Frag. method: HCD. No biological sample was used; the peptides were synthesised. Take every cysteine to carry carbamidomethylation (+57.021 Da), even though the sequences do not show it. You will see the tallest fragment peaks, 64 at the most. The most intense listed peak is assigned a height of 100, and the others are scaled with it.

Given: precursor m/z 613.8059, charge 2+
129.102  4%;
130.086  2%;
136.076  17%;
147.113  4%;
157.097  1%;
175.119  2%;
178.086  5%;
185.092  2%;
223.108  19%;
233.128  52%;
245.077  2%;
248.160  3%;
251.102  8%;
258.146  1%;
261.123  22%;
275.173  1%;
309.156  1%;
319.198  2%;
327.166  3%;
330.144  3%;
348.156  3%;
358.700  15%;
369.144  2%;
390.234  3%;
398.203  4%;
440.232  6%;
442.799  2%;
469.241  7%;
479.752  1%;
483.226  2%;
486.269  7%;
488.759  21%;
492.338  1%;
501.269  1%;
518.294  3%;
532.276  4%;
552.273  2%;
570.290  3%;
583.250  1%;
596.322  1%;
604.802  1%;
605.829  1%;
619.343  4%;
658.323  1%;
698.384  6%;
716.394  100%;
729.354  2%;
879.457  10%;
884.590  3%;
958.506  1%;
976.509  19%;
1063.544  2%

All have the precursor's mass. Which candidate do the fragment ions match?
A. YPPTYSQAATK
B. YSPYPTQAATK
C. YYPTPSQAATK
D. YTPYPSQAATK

The answer is B.

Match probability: 99%
Annotation:
y1-H2O 129.102
y1-NH3 130.086
Imm-Y 136.076
y1 147.113
int(SP-CO) 157.097
int(SP) 185.092
a2 223.108
int(PY-CO) 233.128
y2 248.160
b2 251.102
int(PY) 261.123
int(PTQ-H2O) 309.156
y3 319.198
int(PTQ) 327.166
b3-H2O 330.144
b3 348.156
y7^2 358.700
y4 390.234
int(PTQA) 398.203
y8^2 440.232
int(PTQAA) 469.241
y9-H2O^2 479.752
y9^2 488.759
y5-NH3 501.269
y5 518.294
y10^2 532.276
int(PTQAAT) 570.290
parent-H2O^2 604.802
y6 619.343
int(PYPTQA) 658.323
y7-H2O 698.384
y7 716.394
y8 879.457
y9-H2O 958.506
y9 976.509
y10 1063.544